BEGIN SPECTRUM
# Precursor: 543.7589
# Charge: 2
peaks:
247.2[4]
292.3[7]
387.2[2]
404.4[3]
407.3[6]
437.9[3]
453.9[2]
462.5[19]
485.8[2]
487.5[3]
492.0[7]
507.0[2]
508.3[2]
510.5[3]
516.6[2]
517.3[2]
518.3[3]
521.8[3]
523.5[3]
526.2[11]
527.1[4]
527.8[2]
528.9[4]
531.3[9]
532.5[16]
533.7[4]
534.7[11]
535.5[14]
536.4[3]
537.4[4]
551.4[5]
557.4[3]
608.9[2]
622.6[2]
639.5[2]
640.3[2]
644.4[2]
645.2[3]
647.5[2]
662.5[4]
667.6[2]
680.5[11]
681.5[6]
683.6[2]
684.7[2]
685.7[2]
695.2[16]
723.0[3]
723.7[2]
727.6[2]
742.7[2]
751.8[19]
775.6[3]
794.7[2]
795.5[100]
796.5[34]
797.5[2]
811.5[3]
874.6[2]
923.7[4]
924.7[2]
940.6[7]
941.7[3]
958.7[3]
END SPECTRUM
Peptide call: YKDEFQEK [0.99]
Mass error: +0.3 ppm | Cleavages seen: 7 of 7 | Neutral mass: 1085.503 Da | Order taken from the database: none
Explained peaks:
404.4: y3
551.4: y4
680.5: y5
795.5: y6
462.5: y7++
292.3: b2
407.3: b3
536.4: b4
683.6: b5
811.5: b6
940.6: b7
662.5: y5-H2O
518.3: b4-H2O
534.7: parent-H2O++
681.5: y5 M+1
796.5: y6 M+1
941.7: b7 M+1

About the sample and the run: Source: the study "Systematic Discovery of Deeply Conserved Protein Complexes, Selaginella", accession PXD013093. Sample origin: Selaginella moellendorffii. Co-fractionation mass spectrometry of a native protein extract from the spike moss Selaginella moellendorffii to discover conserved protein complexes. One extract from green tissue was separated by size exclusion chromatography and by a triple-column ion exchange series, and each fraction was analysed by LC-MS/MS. Experimental condition: run type: fraction series; material: green tissue; extract: native protein extract, size exclusion chromatography; fraction: SEC fraction 04. The protease used was trypsin. Instrument of acquisition: Orbitrap Fusion Lumos. MS2 resolution: low (0.5 m/z tolerance).